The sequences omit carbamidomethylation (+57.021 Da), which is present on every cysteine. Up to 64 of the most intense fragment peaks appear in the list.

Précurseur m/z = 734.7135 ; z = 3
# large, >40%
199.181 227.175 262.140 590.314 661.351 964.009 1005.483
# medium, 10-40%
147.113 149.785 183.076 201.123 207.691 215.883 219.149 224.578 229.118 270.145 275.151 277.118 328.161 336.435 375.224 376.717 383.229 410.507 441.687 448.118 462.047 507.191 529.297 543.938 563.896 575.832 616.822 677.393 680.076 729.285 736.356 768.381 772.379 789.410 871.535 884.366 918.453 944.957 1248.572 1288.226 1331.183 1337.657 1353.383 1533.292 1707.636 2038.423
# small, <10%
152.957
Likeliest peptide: LISSLQAQLDQSEQASQLDK 0.99
Formula: C92H156N26O36
Calculated mass: 2201.1176 Da
Error: +0.5 ppm
Share of listed intensity explained: 51%
Bonds covered: 11 of 19
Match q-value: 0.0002
From protein: Golgb1 protein (Golgb1, B2RWW2)
Residues: 161-180
Assignments: 199.181 a2, 590.314 y5, 661.351 y6, 227.175 b2, 1005.483 y9, 262.140 y2, 918.453 y8, 375.224 y3, 201.123 int IS, 772.379 y7-NH3, 1248.572 y11, 147.113 y1, 736.356 y13-H2O(2+), 944.957 y17(2+), 789.410 y7, 229.118 int LD, 383.229 b4-H2O, 328.161 int QAQ

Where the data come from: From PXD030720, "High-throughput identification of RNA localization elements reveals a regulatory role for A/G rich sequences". This sample is of Mus musculus origin. Conditions of this sample: material: RNA pull-down eluate from differentiated neuronal cell lysate; extract: desthiobiotinylated RNA affinity purification. Peptides were generated by digestion with trypsin. Instrument used: Q Exactive HF. Where isotope peaks gave a fragment's charge, it was converted to its singly charged m/z.